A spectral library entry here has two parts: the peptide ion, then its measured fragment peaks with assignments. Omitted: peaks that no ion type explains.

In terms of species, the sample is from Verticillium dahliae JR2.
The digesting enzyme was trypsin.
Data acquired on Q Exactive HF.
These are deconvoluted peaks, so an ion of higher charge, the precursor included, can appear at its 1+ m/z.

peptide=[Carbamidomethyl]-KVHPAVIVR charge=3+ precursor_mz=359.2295
<pre>
84.081/51.5 <imm. K-NH3>
86.097/45.5 <imm. L/I>
110.072/32.9 <imm. H>
141.102/99.2 <int. PA-CO>
158.092/9.3 <y1-NH3>
169.098/35.5 <int. PA>
175.119/56.7 <y1>
185.165/18.1 <int. VI-CO>
186.124/11.9 <b1>
209.139/9.9 <int. VH-CO>
213.160/8.6 <int. VI>
237.135/36.7 <int. VH>
257.160/13.6 <y2-NH3>
260.154/4.5 <b4++>
268.166/13.4 <b2-NH3>
274.188/21.8 <y2>
295.673/9.0 <b5++>
387.272/55.9 <y3>
394.256/10.7 <a3>
405.225/17.8 <b3-NH3>
422.253/32.9 <b3>
486.341/97.8 <y4>
557.377/68.2 <y5>
654.430/100.0 <y6>
</pre>
Conf.: 0.85

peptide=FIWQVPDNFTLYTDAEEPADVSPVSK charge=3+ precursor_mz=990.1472
<pre>
233.165/8.3 <a2>
234.145/12.3 <y2>
261.161/5.3 <b2>
284.124/11.2 <int. PAD>
315.145/22.6 <int. WQ>
327.130/5.0 <int. PDN>
414.213/8.3 <int. WQV>
430.267/40.2 <y4>
447.244/4.9 <b3>
470.223/5.1 <int. PADVS>
474.198/4.6 <int. PDNF>
517.299/30.1 <y5>
616.377/10.8 <y6>
646.373/6.1 <a5>
657.339/7.5 <b5-NH3>
674.369/24.0 <b5>
688.331/9.1 <int. PDNFTL>
731.395/9.4 <y7>
802.425/4.4 <y8>
899.483/100.0 <y9>
1010.518/5.1 <y10-H2O>
1028.525/20.4 <y10>
1157.573/15.1 <y11>
1228.604/6.6 <y12>
1230.584/11.5 <b10-H2O>
1343.635/15.3 <y13>
1444.680/7.8 <y14>
1607.728/8.2 <y15>
</pre>
Conf.: 0.99